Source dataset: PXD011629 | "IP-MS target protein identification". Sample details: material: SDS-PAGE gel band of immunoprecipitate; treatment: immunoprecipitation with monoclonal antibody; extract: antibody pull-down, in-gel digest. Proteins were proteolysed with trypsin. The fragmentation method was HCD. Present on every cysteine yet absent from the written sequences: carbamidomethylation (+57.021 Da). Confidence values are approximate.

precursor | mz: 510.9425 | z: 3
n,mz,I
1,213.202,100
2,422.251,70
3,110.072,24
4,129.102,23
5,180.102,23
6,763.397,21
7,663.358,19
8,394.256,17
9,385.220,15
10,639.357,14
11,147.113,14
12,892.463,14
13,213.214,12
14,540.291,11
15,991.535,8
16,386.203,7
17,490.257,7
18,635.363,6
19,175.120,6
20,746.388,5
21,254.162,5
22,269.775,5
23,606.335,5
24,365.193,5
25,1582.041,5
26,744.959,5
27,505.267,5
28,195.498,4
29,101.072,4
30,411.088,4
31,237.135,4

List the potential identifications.
* RPPAPSGTQVHQQK (0.99)

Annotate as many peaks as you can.
147.113 [y1], 540.291 [y4], 639.357 [y5], 254.162 [b2], 422.251 [b4], 606.335 [b6], 663.358 [b7], 892.463 [b9], 991.535 [b10], 129.102 [y1-H2O], 385.220 [y3-H2O], 386.203 [y3-NH3], 237.135 [b2-NH3], 746.388 [b8-H2O], 394.256 [a4], 635.363 [a7], 505.267 [prec-NH3^3+], 365.193 [int. QVH], 101.072 [imm Q], 110.072 [imm H]

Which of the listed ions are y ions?
y1, y4 and y5.

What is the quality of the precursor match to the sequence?
The m/z should be 510.9427 in theory, so the error is -0.4 ppm.

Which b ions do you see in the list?
b2, b4, b6, b7, b9 and b10.